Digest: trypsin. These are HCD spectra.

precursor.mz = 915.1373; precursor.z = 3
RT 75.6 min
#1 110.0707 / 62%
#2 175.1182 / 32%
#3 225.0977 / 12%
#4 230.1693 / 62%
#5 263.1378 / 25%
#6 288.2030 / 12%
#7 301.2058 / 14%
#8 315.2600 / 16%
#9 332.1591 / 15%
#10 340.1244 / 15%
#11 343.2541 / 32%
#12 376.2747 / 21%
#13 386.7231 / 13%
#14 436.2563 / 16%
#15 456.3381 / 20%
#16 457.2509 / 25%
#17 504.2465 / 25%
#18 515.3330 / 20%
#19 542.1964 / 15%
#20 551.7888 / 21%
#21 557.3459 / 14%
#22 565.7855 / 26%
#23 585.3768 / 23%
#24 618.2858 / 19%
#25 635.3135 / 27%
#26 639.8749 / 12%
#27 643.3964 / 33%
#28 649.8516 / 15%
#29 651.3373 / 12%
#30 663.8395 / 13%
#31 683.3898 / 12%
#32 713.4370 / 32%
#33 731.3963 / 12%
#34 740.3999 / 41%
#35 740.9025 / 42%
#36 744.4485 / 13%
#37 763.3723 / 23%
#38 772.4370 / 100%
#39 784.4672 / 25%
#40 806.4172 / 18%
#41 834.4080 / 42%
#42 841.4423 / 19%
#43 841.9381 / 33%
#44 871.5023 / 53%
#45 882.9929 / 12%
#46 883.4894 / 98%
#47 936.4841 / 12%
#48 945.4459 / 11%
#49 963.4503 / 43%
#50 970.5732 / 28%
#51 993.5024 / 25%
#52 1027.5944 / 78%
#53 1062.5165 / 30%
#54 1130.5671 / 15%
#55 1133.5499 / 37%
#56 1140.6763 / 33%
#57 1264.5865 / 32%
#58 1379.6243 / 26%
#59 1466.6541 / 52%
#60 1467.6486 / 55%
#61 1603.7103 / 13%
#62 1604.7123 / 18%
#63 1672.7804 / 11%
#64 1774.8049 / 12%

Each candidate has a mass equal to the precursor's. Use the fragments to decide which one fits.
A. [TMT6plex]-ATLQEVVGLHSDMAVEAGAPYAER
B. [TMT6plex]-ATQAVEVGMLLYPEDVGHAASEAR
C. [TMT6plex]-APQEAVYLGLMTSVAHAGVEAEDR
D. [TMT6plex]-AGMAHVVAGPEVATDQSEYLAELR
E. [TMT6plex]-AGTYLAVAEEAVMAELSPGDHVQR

It is A, [TMT6plex]-ATLQEVVGLHSDMAVEAGAPYAER. b and y ions matched to peaks: 21 for A, 2 for B, 2 for C, 3 for D and 2 for E.

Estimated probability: 99%
Peak labels:
* 110.0707 = H immonium
* 175.1182 = y(1)
* 225.0977 = int(HS)
* 230.1693 = tag ion
* 301.2058 = b(1)
* 332.1591 = int(APY)
* 340.1244 = int(HSD)
* 515.3330 = b(3)
* 618.2858 = y(5)-NH3
* 635.3135 = y(5)
* 643.3964 = b(4)
* 731.3963 = b(12)-H2O^2
* 740.3999 = b(12)^2
* 740.9025 = b(12)^2 M+1
* 763.3723 = y(7)
* 772.4370 = b(5)
* 834.4080 = y(8)
* 841.4423 = b(14)^2
* 841.9381 = b(14)^2 M+1
* 871.5023 = b(6)
* 945.4459 = y(9)-H2O
* 963.4503 = y(9)
* 970.5732 = b(7)
* 1027.5944 = b(8)
* 1062.5165 = y(10)
* 1133.5499 = y(11)
* 1140.6763 = b(9)
* 1264.5865 = y(12)
* 1379.6243 = y(13)
* 1466.6541 = y(14)
* 1467.6486 = y(14) M+1
* 1603.7103 = y(15)
* 1604.7123 = y(15) M+1